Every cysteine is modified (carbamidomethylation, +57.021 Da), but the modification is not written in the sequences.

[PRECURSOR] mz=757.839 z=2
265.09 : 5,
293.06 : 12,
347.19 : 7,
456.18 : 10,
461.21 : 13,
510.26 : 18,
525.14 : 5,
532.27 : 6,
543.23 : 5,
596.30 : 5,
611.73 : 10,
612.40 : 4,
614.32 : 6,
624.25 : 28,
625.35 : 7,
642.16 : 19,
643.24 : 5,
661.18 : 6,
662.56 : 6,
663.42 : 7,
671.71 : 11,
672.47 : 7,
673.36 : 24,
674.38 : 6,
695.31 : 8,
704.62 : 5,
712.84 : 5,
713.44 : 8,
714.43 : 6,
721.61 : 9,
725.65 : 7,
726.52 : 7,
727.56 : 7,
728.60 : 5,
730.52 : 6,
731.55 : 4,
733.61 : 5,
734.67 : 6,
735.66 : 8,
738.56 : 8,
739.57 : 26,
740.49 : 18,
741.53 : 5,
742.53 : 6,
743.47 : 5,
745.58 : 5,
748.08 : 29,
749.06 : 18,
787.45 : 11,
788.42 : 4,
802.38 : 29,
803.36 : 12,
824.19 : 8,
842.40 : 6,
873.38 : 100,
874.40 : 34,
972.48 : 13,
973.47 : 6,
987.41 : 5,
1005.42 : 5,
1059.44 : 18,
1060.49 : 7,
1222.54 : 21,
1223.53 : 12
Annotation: 347.19 -> y3 +TAR; 510.26 -> y4 +Y; 673.36 -> y5 +Y; 802.38 -> y6 +E; 873.38 -> y7 +A; 972.48 -> y8 +V; 1059.44 -> y9 +S; 1222.54 -> y10 +Y; 611.73 -> y10^2; 293.06 -> b2 +YE; 456.18 -> b3 +Y; 543.23 -> b4 +S; 642.16 -> b5 +V; 713.44 -> b6 +A; 842.40 -> b7 +E; 1005.42 -> b8 +Y; 525.14 -> b4-18; 624.25 -> b5-18; 695.31 -> b6-18; 987.41 -> b8-18; 265.09 -> a2; 614.32 -> a5; 625.35 -> b5-18+i; 643.24 -> b5+i; 674.38 -> y5+i; 803.36 -> y6+i; 874.40 -> y7+i; 973.47 -> y8+i; 1060.49 -> y9+i; 1223.53 -> y10+i
Interpretation: YEYSVAEYYTAR [99%]
Share of listed intensity explained: 61%; Backbone bonds with an ion: 8 of 11; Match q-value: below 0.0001; Order not shown by the fragments: Y1-E2, T10-R12

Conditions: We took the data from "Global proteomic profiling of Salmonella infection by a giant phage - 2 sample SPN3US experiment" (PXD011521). Protease: trypsin. The measurements were made on LTQ Orbitrap Velos. The fragment scans are low resolution (about ±0.5 m/z).